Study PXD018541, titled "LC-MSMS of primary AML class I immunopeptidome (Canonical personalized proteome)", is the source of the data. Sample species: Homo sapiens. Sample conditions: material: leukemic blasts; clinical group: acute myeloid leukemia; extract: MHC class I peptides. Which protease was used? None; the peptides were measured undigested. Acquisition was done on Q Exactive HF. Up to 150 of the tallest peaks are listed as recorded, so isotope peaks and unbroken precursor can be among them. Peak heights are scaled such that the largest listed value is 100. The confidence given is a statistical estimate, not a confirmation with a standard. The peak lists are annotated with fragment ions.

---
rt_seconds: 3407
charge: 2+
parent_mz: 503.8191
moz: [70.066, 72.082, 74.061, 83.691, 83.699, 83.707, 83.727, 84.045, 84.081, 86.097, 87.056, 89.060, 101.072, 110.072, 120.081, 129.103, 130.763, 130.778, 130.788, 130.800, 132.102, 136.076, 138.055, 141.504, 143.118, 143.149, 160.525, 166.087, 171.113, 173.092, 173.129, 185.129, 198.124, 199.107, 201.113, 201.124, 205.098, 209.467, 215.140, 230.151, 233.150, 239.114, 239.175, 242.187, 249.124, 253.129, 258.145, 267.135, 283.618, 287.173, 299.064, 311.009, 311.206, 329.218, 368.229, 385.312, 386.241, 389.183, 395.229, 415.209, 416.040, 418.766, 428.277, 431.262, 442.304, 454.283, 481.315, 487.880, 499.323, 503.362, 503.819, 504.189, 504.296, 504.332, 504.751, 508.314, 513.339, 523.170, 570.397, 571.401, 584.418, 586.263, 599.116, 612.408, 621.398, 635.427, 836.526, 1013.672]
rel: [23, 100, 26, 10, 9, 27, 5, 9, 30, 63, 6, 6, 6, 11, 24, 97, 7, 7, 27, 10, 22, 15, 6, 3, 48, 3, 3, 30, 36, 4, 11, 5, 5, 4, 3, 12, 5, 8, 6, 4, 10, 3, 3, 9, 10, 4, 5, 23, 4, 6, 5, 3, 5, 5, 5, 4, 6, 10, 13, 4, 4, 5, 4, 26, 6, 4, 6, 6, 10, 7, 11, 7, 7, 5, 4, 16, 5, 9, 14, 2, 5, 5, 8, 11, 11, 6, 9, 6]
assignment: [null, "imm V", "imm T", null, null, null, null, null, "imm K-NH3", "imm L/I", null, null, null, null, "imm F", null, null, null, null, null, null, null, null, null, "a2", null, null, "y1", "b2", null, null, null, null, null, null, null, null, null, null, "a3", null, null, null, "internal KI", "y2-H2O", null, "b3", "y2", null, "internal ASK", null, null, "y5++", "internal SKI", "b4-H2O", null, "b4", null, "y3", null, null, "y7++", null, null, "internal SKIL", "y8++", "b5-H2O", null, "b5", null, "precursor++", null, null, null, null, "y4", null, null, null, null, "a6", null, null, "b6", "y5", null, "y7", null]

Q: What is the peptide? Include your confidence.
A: VASKILKTF
P(correct): 0.99